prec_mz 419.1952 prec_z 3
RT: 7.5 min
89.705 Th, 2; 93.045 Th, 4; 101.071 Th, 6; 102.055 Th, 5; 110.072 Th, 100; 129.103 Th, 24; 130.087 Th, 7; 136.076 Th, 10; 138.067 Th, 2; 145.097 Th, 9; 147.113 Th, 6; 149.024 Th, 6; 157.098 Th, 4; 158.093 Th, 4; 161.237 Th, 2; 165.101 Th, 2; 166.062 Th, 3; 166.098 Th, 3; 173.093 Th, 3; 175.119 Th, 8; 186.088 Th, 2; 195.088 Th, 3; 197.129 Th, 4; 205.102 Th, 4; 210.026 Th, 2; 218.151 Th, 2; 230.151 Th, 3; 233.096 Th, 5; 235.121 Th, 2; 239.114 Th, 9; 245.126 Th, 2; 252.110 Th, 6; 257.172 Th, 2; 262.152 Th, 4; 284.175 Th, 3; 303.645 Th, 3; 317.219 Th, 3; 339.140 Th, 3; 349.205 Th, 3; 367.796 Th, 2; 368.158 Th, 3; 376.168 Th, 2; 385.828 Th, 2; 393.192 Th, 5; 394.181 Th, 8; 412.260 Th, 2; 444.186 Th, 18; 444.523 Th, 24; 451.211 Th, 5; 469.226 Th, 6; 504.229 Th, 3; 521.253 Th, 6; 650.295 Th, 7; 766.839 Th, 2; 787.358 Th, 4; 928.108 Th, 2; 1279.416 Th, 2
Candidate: HTMVHEQMSR
ID confidence: secure
Elemental formula: C50H82N18O16S2
Theoretical neutral mass: 1254.5598 Da
Cleavages seen: 7 of 9
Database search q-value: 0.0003
Measured neutral mass: 1254.564 Da
Order not shown by the fragments: H1-T2, M3-V4
Annotation: 101.071 Imm-Q, 102.055 Imm-E, 110.072 Imm-H, 158.093 y1-NH3, 175.119 y1, 205.102 int. TM-CO, 233.096 int. TM, 239.114 b2, 245.126 y2-NH3, 262.152 y2, 303.645 b5^2, 376.168 y3-NH3, 393.192 y3, 394.181 y6^2, 451.211 b4-H2O, 469.226 b4, 504.229 y4-NH3, 521.253 y4, 650.295 y5, 787.358 y6

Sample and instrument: Peptides were generated by digestion with trypsin. The spectra come from Q Exactive, and fragmentation was by HCD.